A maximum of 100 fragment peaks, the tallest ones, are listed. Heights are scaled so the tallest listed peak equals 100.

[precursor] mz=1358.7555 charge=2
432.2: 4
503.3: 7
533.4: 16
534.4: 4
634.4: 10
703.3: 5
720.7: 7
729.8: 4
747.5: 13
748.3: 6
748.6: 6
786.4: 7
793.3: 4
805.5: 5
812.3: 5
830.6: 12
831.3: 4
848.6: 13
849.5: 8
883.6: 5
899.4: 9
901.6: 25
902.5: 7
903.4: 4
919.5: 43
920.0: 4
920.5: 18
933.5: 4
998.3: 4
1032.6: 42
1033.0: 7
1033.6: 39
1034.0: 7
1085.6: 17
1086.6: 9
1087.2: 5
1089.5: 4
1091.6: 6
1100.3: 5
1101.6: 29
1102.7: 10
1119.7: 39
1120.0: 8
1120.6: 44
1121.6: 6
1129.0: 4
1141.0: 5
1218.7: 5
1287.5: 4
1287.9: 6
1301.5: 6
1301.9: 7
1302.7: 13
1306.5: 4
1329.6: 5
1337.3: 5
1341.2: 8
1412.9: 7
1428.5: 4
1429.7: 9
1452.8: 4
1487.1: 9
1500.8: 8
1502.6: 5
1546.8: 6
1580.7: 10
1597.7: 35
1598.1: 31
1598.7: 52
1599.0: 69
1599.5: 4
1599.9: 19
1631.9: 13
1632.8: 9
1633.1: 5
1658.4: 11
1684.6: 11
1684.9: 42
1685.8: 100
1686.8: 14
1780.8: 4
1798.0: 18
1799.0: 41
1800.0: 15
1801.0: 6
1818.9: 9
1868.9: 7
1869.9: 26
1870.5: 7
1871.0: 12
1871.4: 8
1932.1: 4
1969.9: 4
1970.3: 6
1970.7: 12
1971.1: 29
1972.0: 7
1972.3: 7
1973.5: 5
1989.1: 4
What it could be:
  [TMTpro]-IDTLTALSPAQSESVLGLLADAAR	99%
PTMs: a TMTpro tag on the N-terminus
Chemical formula: C112[13C]7H203N29[15N]2O40
Monoisotopic mass: 2715.4979 Da
Share of listed intensity explained: 38%
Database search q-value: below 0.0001
Source protein: Mycothiol acetyltransferase (mshD, A0A291QAJ3)
Location: 19-42
Taxon: Streptomyces formicae
Matched peaks: 432.2 -> y_4, 503.3 -> y_5, 533.4 -> b_2, 534.4 -> b_2 isotope, 634.4 -> b_3, 747.5 -> b_4, 748.3 -> b_4 isotope, 786.4 -> y_8, 830.6 -> b_5-H2O, 848.6 -> b_5, 849.5 -> b_5 isotope, 899.4 -> y_9 or y_18++, 901.6 -> b_6-H2O, 919.5 -> b_6, 1032.6 -> b_7, 1085.6 -> y_11, 1086.6 -> y_11 isotope, 1091.6 -> a_8, 1101.6 -> b_8-H2O, 1102.7 -> b_8-H2O isotope, 1119.7 -> b_8, 1287.9 -> b_10, 1429.7 -> y_14, 1500.8 -> y_15, 1597.7 -> y_16, 1631.9 -> b_13, 1632.8 -> b_13 isotope, 1684.9 -> y_17, 1798.0 -> y_18, 1971.1 -> b_17-NH3, 1972.0 -> b_17-NH3 isotope

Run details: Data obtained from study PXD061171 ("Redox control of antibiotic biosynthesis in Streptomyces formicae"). Taxonomy: Streptomyces formicae. Experimental condition: material: whole-cell biomass; medium: SFM agar; time: 5 days growth. Proteolysis: trypsin. Acquisition: CID on Orbitrap Eclipse. The fragment scans are low resolution (about ±0.5 m/z).